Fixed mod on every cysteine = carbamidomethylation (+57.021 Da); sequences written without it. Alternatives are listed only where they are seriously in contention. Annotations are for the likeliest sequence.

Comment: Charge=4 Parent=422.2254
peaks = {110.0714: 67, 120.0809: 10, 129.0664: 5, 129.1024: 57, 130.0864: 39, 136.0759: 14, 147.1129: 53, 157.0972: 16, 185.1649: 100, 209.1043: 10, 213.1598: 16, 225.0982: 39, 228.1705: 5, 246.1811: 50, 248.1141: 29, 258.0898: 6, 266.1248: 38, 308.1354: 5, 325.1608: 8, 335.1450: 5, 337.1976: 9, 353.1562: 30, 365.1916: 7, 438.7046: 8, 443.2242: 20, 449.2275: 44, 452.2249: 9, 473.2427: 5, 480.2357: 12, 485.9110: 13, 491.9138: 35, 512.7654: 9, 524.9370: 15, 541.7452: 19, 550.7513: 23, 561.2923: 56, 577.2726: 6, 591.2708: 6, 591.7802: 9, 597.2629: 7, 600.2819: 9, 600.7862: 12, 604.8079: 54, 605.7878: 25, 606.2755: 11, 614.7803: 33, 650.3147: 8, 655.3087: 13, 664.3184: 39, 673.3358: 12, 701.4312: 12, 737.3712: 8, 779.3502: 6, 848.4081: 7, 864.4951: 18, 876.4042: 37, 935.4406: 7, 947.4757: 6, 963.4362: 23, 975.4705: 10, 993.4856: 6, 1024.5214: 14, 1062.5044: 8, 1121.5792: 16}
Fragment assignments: [(110.0714, "Imm-H"), (129.0664, "int(GA)"), (129.1024, "y1-H2O+"), (130.0864, "y1-NH3+"), (136.0759, "Imm-Y"), (147.1129, "y1+"), (157.0972, "int(VG)"), (185.1649, "a2+"), (209.1043, "int(AH)"), (213.1598, "b2+"), (225.0982, "int(HS)"), (228.1705, "y2-H2O+"), (246.1811, "y2+"), (258.0898, "int(PC)"), (266.1248, "int(GAH)"), (353.1562, "int(GAHS)"), (365.1916, "int(VGAH)"), (449.2275, "y11+++"), (491.9138, "y13+++"), (512.7654, "y8++"), (524.9370, "y14+++"), (561.2923, "y9++"), (604.8079, "y10++"), (673.3358, "y11++"), (701.4312, "y6+"), (737.3712, "y13++"), (864.4951, "y7+"), (1024.5214, "y8+"), (1121.5792, "y9+")]
Top hit: LVGAHSPCYGRLEVK [99%]
Theoretical neutral mass: 1684.8719 Da
Explained intensity: 65%
Bonds covered: 10 of 14
Observed mass: 1684.872 Da
Order taken from the database: G3-A4, G10-E13

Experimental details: Fragment ions were generated by HCD. No biological sample was used; the peptides were synthesised.